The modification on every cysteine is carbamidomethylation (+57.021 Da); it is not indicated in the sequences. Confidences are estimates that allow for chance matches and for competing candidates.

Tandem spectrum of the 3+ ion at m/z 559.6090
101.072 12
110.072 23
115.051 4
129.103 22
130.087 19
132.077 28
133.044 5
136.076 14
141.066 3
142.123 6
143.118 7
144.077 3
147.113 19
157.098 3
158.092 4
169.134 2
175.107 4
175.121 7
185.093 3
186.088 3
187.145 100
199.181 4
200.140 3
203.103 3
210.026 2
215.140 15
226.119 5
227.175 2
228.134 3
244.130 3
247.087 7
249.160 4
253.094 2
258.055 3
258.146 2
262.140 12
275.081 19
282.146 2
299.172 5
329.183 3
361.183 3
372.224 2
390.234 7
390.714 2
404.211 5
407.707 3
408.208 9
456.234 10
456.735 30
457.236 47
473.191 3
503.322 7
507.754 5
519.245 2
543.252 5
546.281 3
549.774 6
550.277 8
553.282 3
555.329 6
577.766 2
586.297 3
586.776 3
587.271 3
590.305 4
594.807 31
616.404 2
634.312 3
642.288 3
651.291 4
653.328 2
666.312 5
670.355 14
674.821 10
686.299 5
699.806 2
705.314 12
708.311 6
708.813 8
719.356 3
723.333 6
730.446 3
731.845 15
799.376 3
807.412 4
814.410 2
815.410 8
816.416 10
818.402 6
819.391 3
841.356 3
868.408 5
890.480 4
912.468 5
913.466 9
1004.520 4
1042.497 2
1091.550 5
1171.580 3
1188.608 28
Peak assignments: [(147.113, "y1"), (262.140, "y2"), (390.234, "y3"), (503.322, "y4"), (616.404, "y5"), (730.446, "y6"), (890.480, "y7"), (1004.520, "y8"), (1091.550, "y9"), (546.281, "y9++"), (1188.608, "y10"), (594.807, "y10++"), (674.821, "y11++"), (731.845, "y12++"), (215.140, "b2"), (329.183, "b3"), (129.103, "y1-H2O"), (130.087, "y1-NH3"), (244.130, "y2-H2O"), (372.224, "y3-H2O"), (1171.580, "y10-NH3"), (586.297, "y10-NH3++"), (666.312, "y11-NH3++"), (723.333, "y12-NH3++"), (187.145, "a2"), (686.299, "int(PSNCNI)"), (133.044, "imm. C(cam)")]
Proposed sequence: TINCPSNCNIIKDK 0.99
Modifications: only the fixed ones
Chemical formula: C68H117N21O24S2
Explained intensity: 42%
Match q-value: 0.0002
Source protein: LCCL/lectin adhesive-like protein 1 (PF3D7_1407000, Q8IM24)

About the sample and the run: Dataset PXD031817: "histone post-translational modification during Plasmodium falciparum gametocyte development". The biological material was derived from Plasmodium falciparum 3D7. Conditions of this sample: strain: 3D7; material: gametocytes; extract: acid-extracted histones, in-gel digest. The protease here was trypsin. Instrument for these spectra: Q Exactive Plus.